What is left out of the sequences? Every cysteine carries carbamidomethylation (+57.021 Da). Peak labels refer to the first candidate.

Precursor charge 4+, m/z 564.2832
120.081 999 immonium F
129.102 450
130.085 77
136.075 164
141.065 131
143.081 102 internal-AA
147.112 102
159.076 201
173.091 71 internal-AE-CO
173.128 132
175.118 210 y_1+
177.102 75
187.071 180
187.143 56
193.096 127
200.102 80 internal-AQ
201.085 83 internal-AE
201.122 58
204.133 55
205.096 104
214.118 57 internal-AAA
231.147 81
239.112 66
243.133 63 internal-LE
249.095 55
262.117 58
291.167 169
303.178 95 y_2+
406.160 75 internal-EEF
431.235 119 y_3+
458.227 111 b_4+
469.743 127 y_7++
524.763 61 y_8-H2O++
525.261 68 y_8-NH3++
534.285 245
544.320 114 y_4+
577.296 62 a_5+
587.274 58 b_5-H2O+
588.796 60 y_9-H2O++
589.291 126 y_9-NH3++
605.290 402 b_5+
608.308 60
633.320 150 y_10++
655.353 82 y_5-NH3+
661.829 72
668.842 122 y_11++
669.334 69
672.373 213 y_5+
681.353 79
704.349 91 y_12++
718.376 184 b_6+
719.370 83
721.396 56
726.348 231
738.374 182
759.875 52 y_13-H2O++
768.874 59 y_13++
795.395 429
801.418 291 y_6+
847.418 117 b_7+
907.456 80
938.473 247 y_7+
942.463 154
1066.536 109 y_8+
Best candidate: KAEEFLEAAAQQHEQLQQR [0.99]
Calculated mass: 2253.1138 Da | Error: -4.5 ppm | Explained intensity: 54% | Cleavages seen: 14 of 18 | Protein: Synaptonemal complex central element protein 1 (Syce1, Q9D495) | Protein positions: 251-269 | Organism: Mus musculus | Neutral mass: 2253.104 Da | Residues whose order the peaks leave open: K1-E4, A10-Q11

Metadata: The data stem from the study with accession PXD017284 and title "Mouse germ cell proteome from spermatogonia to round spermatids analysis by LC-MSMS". Taxon: Mus musculus. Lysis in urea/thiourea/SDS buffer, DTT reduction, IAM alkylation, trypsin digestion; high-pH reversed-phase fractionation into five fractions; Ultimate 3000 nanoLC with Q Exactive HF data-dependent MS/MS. Sample conditions: material: male germ cells; fraction: fraction 2. The peptides result from digestion with trypsin. Instrument = Q Exactive HF; fragmentation = HCD.